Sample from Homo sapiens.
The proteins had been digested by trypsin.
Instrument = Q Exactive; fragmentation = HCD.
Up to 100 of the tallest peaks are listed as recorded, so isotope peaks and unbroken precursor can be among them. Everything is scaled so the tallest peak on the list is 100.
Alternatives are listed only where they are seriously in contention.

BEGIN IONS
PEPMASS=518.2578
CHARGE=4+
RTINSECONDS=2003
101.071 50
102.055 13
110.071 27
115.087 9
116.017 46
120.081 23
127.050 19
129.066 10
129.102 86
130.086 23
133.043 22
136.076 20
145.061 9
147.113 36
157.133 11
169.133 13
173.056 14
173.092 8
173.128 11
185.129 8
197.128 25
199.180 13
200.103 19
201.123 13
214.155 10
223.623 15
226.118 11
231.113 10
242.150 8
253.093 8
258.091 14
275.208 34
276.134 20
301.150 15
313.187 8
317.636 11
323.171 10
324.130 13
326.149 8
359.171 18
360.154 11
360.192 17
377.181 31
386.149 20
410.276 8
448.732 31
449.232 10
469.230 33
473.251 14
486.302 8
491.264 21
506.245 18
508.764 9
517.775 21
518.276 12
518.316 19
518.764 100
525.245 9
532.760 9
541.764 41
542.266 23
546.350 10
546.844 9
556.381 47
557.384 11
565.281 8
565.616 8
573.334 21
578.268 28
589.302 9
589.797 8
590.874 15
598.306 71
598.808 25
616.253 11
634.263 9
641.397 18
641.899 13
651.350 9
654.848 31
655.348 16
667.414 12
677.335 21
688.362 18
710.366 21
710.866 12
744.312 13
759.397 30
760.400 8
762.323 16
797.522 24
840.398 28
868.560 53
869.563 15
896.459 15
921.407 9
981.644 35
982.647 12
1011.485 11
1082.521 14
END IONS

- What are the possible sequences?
  #1 QFTPC[+57.0215]QLLADHAN[+0.9840]SPNKK | high

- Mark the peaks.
  147.113 y1, 275.208 y2, 486.302 y4, 573.334 y5, 688.362 y6, 759.397 y7, 896.459 y8, 448.732 y8++, 1011.485 y9, 506.245 y9++, 1082.521 y10, 541.764 y10++, 598.306 y11++, 654.848 y12++, 565.281 y15+++, 276.134 b2, 377.181 b3, 634.263 b5, 762.323 b6, 129.102 y1-H2O, 130.086 y1-NH3, 532.760 y10-H2O++, 589.302 y11-H2O++, 710.366 y13-NH3++, 359.171 b3-H2O, 360.154 b3-NH3, 616.253 b5-H2O, 744.312 b6-H2O, 101.071 a1, 324.130 internal ADH, 386.149 internal PC[+57.0215]Q, 110.071 immonium H, 120.081 immonium F, 133.043 immonium C(cam), 449.232 y8++ isotope, 542.266 y10++ isotope, 565.616 y15+++ isotope, 598.808 y11++ isotope, 655.348 y12++ isotope, 710.866 y13-NH3++ isotope, 760.400 y7 isotope

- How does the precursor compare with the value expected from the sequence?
  The calculated value is m/z 518.2573, and the resulting error is +1.0 ppm.

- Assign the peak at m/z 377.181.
  m/z 377.181 represents b3, namely the first 3 residues (QFT), charge 1+.